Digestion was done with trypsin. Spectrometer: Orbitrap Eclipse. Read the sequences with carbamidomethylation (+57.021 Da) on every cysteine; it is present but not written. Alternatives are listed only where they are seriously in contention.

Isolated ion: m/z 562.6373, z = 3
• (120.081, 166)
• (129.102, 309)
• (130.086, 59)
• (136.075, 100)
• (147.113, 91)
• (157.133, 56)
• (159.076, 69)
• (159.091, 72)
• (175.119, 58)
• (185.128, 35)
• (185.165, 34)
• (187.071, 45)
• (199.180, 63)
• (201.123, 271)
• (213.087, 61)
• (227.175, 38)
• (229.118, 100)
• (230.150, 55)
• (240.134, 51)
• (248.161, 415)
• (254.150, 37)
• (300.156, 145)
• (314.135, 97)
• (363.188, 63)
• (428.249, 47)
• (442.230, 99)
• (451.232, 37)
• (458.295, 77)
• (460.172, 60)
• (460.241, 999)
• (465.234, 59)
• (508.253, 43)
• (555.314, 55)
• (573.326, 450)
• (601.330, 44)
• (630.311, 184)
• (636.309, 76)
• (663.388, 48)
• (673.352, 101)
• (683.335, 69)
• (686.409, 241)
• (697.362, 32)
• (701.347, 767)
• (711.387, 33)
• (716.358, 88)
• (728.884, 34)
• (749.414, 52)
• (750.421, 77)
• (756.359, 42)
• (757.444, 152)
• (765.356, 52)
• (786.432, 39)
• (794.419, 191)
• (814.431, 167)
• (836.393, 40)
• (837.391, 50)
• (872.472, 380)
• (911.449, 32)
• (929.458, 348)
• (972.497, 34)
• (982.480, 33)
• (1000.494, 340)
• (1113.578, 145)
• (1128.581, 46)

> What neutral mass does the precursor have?
The neutral mass is 1684.890 Da, from (m/z − 1.00728) × 3.

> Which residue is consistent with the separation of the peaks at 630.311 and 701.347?
Gap: 71.036 | Match: alanine (A) | Residue mass: 71.037

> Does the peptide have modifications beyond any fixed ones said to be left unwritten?
Nope.

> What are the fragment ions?
y1 147.113
y2 248.161
y3 363.188
y4 460.241
y5 573.326
y6 686.409
y7 757.444
y8 872.472
b4 428.249
b6 630.311
b7 701.347
b8 814.431
b9 929.458
b9 2+ 465.234
b10 1000.494
b11 1113.578
y1-H2O 129.102
y1-NH3 130.086
y2-H2O 230.150
y4-H2O 442.230
y5-H2O 555.314
b7-H2O 683.335
b9-H2O 911.449
b10-H2O 982.480
a7 673.352
a8 786.432
a10 972.497
int. AI-CO 157.133
int. GE-CO 159.076
int. AI 185.128
int. GE 187.071
int. LL-CO 199.180
int. ID-CO 201.123
int. PD 213.087
int. LL 227.175
int. ID 229.118
int. LGE 300.156
int. PDT 314.135

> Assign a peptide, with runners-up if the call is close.
1. KLGESDAIDALLPDTK - 99%

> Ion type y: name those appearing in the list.
y1, y2, y3, y4, y5, y6, y7 and y8.